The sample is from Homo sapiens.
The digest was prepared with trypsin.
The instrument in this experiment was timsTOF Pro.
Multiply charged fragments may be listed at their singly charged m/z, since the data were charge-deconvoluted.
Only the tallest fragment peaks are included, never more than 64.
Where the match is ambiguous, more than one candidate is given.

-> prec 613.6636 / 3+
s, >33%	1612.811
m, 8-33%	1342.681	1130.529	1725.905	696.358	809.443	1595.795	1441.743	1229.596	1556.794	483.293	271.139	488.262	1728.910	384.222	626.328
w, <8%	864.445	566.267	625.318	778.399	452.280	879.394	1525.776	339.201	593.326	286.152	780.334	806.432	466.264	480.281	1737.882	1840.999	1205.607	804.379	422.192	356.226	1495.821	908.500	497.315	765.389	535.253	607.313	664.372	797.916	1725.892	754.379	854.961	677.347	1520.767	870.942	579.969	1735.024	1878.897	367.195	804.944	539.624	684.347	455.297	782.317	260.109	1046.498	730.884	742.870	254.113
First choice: LLGNVLVC(+119.00)VLAHHFGK
Estimated confidence: 90%
Runners-up: -
Calculated mass: 1837.9695 Da; Precursor error: -0.3 ppm; Cleavages seen: 12 of 15; Precursor neutral mass: 1837.969 Da; Residues the ladder does not order: H13-K16
Fragment ions:
mz,ion
1612.811,y14
1342.681,y11
1130.529,y9
696.358,y6
809.443,y7
1595.795,y14-NH3
1441.743,y12
1229.596,y10
271.139,int GNV
488.262,y4
384.222,int LGNV
625.318,y5
778.399,y13^2
480.281,b5-NH3
422.192,int HHF
908.500,y8
497.315,b5
1725.892,y15